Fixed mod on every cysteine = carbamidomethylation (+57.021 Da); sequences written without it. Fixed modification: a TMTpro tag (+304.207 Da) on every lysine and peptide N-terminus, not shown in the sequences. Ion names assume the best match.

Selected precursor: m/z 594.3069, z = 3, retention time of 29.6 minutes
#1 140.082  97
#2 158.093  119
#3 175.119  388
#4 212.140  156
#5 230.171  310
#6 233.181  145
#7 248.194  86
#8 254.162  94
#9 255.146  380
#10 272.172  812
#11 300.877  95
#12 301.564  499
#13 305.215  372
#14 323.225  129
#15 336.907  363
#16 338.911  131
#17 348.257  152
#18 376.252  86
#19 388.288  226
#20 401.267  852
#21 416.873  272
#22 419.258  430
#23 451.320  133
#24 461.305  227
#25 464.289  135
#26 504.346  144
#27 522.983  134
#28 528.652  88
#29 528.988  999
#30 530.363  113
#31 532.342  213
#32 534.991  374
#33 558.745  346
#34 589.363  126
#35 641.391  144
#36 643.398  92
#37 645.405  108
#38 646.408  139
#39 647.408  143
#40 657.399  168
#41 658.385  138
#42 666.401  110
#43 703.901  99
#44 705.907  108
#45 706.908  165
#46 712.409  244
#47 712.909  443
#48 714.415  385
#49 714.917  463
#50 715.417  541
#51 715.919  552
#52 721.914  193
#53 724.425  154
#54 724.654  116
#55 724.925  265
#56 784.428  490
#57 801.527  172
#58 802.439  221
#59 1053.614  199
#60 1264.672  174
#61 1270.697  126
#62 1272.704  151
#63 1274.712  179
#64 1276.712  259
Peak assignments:
mz,ion
175.119,y(1)
272.172,y(2)
801.527,y(4)
401.267,y(4)++
419.258,b(1)
532.342,b(2)
589.363,b(3)
158.093,y(1)-NH3
254.162,y(2)-H2O
255.146,y(2)-NH3
464.289,y(6)-H3PO4++
1264.672,y(9)-H3PO4
658.385,b(4)-H3PO4
504.346,a(2)
305.215,cleaved tag
Suggested sequence: NLGS(+79.97)GS(+79.97)PKPR, probability 99%
Molecular formula: C58[13C]14H125N17[15N]4O26P2
Intensity explained: 28%
Bond coverage: 6 of 9
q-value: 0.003
Order not fixed by the main ion series: S4-S6, P7-K8

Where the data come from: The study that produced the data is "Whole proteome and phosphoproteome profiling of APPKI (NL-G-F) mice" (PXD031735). Derived from Mus musculus. Sample conditions: material: brain. For digestion, trypsin was used. Peptides were fragmented with HCD and the spectra were recorded on Q Exactive HF.